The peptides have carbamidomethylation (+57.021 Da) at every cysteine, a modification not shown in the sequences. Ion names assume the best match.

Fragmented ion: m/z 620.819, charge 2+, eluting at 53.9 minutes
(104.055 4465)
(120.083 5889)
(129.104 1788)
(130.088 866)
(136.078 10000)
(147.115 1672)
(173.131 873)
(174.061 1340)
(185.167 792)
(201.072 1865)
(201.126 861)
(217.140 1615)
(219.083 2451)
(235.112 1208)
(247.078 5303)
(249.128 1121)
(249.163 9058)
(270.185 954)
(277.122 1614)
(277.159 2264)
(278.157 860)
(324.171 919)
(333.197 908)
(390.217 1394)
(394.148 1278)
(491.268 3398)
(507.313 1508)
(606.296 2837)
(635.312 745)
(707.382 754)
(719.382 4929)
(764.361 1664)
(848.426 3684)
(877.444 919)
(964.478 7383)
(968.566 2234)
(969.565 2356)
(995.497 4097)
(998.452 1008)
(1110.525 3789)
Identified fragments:
* 104.055 = imm M
* 129.104 = y1-H2O
* 130.088 = y1-NH3
* 136.078 = imm Y
* 147.115 = y1
* 249.163 = a2
* 277.159 = b2
* 278.157 = y2
* 635.312 = y5
* 764.361 = y6
* 877.444 = y7
* 964.478 = y8
Best match: YLSLEDELMK [0.99]
PTMs: none; Molecular formula: C55H89N11O19S; Explained intensity: 41%; Termini: one end was not made by the enzyme; Residues whose order the peaks leave open: Y1-L2, D6-L8

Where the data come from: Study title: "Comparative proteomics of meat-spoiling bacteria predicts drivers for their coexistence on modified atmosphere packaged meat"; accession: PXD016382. Digestion of the proteins employed trypsin. Instrument: Q Exactive HF-X, HCD.